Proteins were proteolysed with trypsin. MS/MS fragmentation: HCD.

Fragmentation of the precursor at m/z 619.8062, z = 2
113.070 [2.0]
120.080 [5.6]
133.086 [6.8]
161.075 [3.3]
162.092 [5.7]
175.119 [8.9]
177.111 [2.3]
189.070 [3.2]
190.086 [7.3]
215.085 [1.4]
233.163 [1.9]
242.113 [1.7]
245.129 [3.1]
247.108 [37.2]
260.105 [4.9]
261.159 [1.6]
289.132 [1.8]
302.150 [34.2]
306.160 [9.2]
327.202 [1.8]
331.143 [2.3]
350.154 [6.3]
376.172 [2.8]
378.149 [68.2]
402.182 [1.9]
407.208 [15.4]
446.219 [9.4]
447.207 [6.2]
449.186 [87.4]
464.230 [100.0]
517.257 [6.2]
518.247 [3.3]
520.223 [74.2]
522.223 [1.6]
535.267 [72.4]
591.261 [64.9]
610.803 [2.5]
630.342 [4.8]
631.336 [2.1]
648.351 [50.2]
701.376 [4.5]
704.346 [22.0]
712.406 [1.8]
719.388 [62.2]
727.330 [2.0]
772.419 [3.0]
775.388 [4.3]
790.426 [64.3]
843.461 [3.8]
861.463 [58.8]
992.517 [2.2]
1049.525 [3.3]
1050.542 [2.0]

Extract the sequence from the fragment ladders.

Neutral precursor mass: 1237.598 Da, from m/z 619.8062 at charge 2+.

Reading from the C-terminal end, the y series starts at water plus a proton (19.018):
y1 175.119: +156.101 = R
y2 306.160: +131.041 = M
y3 407.208: +101.048 = T
y4 464.230: +57.022 = G
y5 535.267: +71.037 = A
y6 648.351: +113.084 = L/I
y7 719.388: +71.037 = A
y8 790.426: +71.038 = A
y9 861.463: +71.037 = A
y11 1049.525: +188.062 = perhaps G + M, or S + T (order unknown)
From the last y ion up to MH+: 189.08 = F with the terminal +42.01

b ladder as read from the N-terminus, with a proton (1.007) as the base:
b1 190.086: +189.079 = F with the terminal +42.01
b2 247.108: +57.022 = G
b3 378.149: +131.041 = M
b4 449.186: +71.037 = A
b5 520.223: +71.037 = A
b6 591.261: +71.038 = A
b7 704.346: +113.085 = L/I
b8 775.388: +71.042 = A

The spectrum matches [Acetyl]-FGMAAALAGTMR, whose calculated mass is 1237.595 Da. These steps cannot tell L from I.

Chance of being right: 99%
Fragment matches:
- 120.080: imm(F)
- 161.075: int(GM-CO)
- 162.092: a1
- 175.119: y1
- 189.070: int(GM)
- 190.086: b1
- 247.108: b2
- 260.105: int(GMA)
- 289.132: y2-NH3
- 306.160: y2
- 327.202: int(AAAL)
- 331.143: int(GMAA)
- 350.154: a3
- 378.149: b3
- 407.208: y3
- 446.219: y4-H2O
- 447.207: y4-NH3
- 449.186: b4
- 464.230: y4
- 517.257: y5-H2O
- 520.223: b5
- 535.267: y5
- 591.261: b6
- 610.803: p-H2O^2
- 630.342: y6-H2O
- 648.351: y6
- 701.376: y7-H2O
- 704.346: b7
- 719.388: y7
- 772.419: y8-H2O
- 775.388: b8
- 790.426: y8
- 861.463: y9
- 1049.525: y11